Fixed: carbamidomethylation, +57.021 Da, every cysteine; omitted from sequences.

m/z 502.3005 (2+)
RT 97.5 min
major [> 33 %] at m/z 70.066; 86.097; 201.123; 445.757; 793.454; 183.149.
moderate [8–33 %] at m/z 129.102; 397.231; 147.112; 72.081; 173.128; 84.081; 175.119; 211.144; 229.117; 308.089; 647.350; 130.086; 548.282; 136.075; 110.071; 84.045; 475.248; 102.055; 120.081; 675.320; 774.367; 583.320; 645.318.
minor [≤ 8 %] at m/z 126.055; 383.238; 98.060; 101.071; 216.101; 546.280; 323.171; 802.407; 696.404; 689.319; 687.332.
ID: IPPLAEHVK (very strong, 99%)
Molecular formula: C47H78N12O12
Theoretical neutral mass: 1002.5862 Da
Mass error: +0.2 ppm
Share of listed intensity explained: 69%
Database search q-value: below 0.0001
Source protein: Apolipoprotein Bb, tandem duplicate 1 isoform X1 (apobb.1, A0A8M2B7H0)
Protein positions: 922-930
Measured neutral mass: 1002.586 Da
Ion assignments: y_1 147.112, y_3 383.238, y_5 583.320, y_6 696.404, y_7 793.454, y_7 2+ 397.231, y_8 2+ 445.757, b_2 211.144, y_1-H2O 129.102, y_1-NH3 130.086, a_2 183.149, int. PLAEH 548.282, int. PLAEHV 647.350, immonium P 70.066, immonium V 72.081, immonium E-H2O 84.045, immonium K-NH3 84.081, immonium L/I 86.097, immonium E 102.055, immonium H 110.071

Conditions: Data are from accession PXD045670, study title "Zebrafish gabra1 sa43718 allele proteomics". Sample: Danio rerio. Sample details: material: whole brain homogenate. Proteins were cut into peptides with trypsin. Measured on Q Exactive.